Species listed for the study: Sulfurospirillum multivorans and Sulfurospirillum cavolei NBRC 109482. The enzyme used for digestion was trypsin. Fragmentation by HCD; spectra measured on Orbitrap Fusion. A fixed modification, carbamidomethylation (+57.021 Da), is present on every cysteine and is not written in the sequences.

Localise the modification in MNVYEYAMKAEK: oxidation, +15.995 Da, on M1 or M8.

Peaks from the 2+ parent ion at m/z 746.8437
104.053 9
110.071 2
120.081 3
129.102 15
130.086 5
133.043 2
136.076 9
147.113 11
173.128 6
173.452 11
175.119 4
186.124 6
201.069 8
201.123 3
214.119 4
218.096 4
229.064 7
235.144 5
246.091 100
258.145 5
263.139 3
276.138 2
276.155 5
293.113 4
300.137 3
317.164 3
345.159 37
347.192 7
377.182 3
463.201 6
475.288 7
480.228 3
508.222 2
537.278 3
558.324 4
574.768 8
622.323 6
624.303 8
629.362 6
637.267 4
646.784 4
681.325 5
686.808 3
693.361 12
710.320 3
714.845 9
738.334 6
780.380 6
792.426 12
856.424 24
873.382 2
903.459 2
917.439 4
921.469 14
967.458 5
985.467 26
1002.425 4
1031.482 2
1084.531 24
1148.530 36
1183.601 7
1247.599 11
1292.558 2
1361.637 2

The signal assigned to b(2) at 246.091, b(3) at 345.159 and y(9) at 1148.530 is compatible with M8 and not with M1. The modification is assigned to M8: MNVYEYAM(+15.99)KAEK.

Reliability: firm, 99%
Identified fragments:
246.091  b(2)
345.159  b(3)
1148.530  y(9)
985.467  y(8)
856.424  y(7)
1084.531  y(9)-CH4SO
129.102  y(1)-H2O
921.469  y(8)-CH4SO
693.361  y(6)
792.426  y(7)-CH4SO
147.113  y(1)
1247.599  y(10)
136.076  imm. Y
714.845  prec-CH4SO 2+
104.053  imm. M
574.768  y(9) 2+
624.303  y(10) 2+
229.064  b(2)-NH3
1183.601  y(10)-CH4SO
475.288  y(4)
347.192  y(3)
186.124  internal NV-CO
629.362  y(6)-CH4SO
622.323  y(5)
738.334  prec-NH3 2+
681.325  y(11) 2+
967.458  y(8)-H2O
235.144  internal VY-CO
276.155  y(2)
258.145  y(2)-H2O
130.086  y(1)-NH3
214.119  internal NV
218.096  a(2)
637.267  b(5)
293.113  internal YE
558.324  y(5)-CH4SO
317.164  a(3)
480.228  a(4)
377.182  internal NVY
263.139  internal VY
276.138  internal M(+15.99)K
508.222  b(4)
1361.637  y(11)